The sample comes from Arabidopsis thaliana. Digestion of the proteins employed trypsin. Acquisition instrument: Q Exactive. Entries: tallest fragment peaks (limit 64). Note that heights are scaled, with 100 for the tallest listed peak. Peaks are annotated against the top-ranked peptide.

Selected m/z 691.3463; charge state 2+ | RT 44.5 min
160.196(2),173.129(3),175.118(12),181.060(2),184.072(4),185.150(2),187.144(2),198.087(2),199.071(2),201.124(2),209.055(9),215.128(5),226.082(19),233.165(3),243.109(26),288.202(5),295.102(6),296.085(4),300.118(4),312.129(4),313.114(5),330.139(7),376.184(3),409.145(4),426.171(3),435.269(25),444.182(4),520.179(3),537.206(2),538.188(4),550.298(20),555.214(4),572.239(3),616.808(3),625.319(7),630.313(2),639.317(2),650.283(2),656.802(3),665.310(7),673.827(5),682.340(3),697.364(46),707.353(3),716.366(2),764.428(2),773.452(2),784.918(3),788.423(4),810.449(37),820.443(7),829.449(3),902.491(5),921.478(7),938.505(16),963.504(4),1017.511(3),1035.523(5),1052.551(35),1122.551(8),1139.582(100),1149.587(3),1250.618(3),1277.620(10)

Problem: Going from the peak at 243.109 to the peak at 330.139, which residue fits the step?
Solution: Gap of 87.030 observed, consistent with residue mass 87.032 for serine (S).

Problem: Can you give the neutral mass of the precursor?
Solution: Mass (neutral) 1380.678 Da, computed as (m/z − 1.00728) × 2.

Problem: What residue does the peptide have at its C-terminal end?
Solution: R = arginine.

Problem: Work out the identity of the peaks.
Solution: y1 175.118; y2 288.202; y3 435.269; y4 550.298; y5 697.364; y6 810.449; y7 938.505; y8 1052.551; y9 1139.582; b2 243.109; b3 330.139; b4 444.182; b5 572.239; y7-17 921.478; y8-17 1035.523; y9-17 1122.551; y10-17 1250.618; y10-18^2+ 625.319; b2-17 226.082; b3-18 312.129; b3-17 313.114; b4-18 426.171; b5-17 555.214; parent-18^2+ 682.340; internal-LFD 376.184

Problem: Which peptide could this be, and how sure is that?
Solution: NQSNQLFDFLR [confident]

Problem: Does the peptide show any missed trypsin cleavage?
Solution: None present.

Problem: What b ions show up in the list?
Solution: b2, b3, b4 and b5.

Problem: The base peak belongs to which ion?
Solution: m/z 1139.582 is y9: the last 9 residues (SNQLFDFLR), charge 1+.

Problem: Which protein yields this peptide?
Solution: G patch domain-containing protein TGH (TGH, Q8GXN9), residues 428 to 438; the same sequence is also encoded elsewhere (other genes: 4).